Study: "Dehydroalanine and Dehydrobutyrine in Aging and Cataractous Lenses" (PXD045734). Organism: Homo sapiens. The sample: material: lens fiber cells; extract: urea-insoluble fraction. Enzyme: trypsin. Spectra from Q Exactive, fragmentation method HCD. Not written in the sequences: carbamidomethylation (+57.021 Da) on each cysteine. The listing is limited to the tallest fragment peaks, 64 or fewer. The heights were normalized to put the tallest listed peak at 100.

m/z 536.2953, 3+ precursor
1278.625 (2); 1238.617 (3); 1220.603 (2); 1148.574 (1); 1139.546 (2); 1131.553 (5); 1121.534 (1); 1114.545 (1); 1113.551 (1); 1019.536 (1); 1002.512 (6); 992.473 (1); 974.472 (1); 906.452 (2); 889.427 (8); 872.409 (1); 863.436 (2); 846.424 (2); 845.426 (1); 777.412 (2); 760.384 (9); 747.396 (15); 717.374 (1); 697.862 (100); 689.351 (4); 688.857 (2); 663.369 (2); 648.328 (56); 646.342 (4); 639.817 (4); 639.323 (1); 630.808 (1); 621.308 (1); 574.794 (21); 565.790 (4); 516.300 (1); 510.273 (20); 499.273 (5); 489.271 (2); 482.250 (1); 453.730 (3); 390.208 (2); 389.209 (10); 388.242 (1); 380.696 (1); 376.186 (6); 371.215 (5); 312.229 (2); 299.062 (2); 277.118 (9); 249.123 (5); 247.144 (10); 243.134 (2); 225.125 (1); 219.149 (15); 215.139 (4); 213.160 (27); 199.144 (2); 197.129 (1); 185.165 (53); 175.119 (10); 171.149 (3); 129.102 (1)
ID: LVVFELENFQGRR (prob. 0.99)
Precursor mass error: +0.8 ppm
Intensity explained: 94%
Backbone bonds with an ion: 11 of 12
From protein: Beta-crystallin B1 (CRYBB1, P53674)
Organism: Homo sapiens
Interpreted peaks: 171.149: VV-CO internal; 175.119: y1; 185.165: a2; 199.144: VV internal; 213.160: b2; 215.139: EL-CO internal; 219.149: VF-CO internal; 225.125: EL-H2O internal; 243.134: EL internal; 247.144: VF internal; 249.123: FE-CO internal; 277.118: FE internal; 312.229: b3; 371.215: y3-NH3; 376.186: VFE internal; 380.696: y6-NH3²⁺; 388.242: y3; 389.209: y6²⁺; 453.730: y7²⁺; 489.271: VFEL internal; 499.273: y4-NH3; 510.273: y8²⁺; 516.300: y4; 565.790: y9-H2O²⁺; 574.794: y9²⁺; 639.323: y10-H2O²⁺; 639.817: y10-NH3²⁺; 646.342: y5-NH3; 648.328: y10²⁺; 663.369: y5; 688.857: y11-H2O²⁺; 689.351: y11-NH3²⁺; 697.862: y11²⁺; 747.396: y12²⁺; 760.384: y6-NH3; 777.412: y6; 889.427: y7-NH3; 906.452: y7; 1002.512: y8-NH3; 1019.536: y8; 1131.553: y9-NH3; 1148.574: y9; 1278.625: y10-NH3